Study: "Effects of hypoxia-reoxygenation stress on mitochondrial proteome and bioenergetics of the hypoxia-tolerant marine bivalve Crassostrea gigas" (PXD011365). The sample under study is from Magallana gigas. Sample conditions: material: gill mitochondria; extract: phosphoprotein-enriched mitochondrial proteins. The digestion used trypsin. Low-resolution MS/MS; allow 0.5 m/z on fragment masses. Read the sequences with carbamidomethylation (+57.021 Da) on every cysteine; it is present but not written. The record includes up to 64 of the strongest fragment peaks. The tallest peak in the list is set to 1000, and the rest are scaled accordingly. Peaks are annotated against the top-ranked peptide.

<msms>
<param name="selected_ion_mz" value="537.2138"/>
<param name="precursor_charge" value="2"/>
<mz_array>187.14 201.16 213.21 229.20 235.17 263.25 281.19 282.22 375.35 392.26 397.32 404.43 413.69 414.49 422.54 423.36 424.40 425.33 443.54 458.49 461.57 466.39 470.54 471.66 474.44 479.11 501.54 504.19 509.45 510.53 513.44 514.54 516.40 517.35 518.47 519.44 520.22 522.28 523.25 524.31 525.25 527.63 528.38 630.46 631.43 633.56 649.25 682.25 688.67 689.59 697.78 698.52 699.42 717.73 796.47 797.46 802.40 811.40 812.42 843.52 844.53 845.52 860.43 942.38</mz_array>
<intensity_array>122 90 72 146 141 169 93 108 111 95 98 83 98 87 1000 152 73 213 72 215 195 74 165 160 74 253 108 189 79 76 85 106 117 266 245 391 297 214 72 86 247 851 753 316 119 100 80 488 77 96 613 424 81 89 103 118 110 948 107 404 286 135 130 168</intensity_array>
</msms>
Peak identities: 375.35 y3 +AER, 522.28 y4 +F, 682.25 y5 +C, 811.40 y6 +E, 942.38 y7 +M, 392.26 b3 +MME, 235.17 a2, 523.25 y4 iso1, 812.42 y6 iso1
Peptide candidates: {"MMECFAER": "very strong, 99%"}
PTMs: only the fixed ones | Precursor mass error: -0.9 ppm | Order taken from the database: A6-R8